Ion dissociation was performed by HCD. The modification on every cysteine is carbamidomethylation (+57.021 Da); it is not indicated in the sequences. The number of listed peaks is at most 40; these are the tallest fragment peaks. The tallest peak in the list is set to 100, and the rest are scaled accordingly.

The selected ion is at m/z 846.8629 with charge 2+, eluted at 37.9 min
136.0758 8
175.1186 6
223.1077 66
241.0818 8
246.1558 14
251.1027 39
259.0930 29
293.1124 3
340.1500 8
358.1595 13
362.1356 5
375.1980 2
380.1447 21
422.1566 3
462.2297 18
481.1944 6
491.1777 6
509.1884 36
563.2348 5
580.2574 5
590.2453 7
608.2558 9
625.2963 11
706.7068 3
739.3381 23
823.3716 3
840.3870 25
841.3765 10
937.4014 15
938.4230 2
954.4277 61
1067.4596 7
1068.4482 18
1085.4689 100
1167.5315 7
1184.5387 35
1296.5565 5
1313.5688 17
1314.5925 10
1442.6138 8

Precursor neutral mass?
Taking the proton mass 1.00728 off the m/z and then multiplying by 2 gives 1691.711 Da.

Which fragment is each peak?
175.1186: y(1) +R
246.1558: y(2) +A
375.1980: y(3) +E
462.2297: y(4) +S
625.2963: y(5) +Y
739.3381: y(6) +N
840.3870: y(7) +T
954.4277: y(8) +N
1085.4689: y(9) +M
1184.5387: y(10) +V
1313.5688: y(11) +E
1442.6138: y(12) +E
251.1027: b(2) +SY
380.1447: b(3) +E
509.1884: b(4) +E
608.2558: b(5) +V
937.4014: y(8)-NH3
1067.4596: y(9)-H2O
1296.5565: y(11)-NH3
362.1356: b(3)-H2O
491.1777: b(4)-H2O
590.2453: b(5)-H2O
223.1077: a(2)
481.1944: a(4)
580.2574: a(5)
241.0818: internal-EE-H2O
259.0930: internal-EE
293.1124: internal-YE
340.1500: internal-EEV-H2O
358.1595: internal-EEV
422.1566: internal-YEE
136.0758: imm. Y

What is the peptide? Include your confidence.
SYEEVMNTNYSEAR (very high)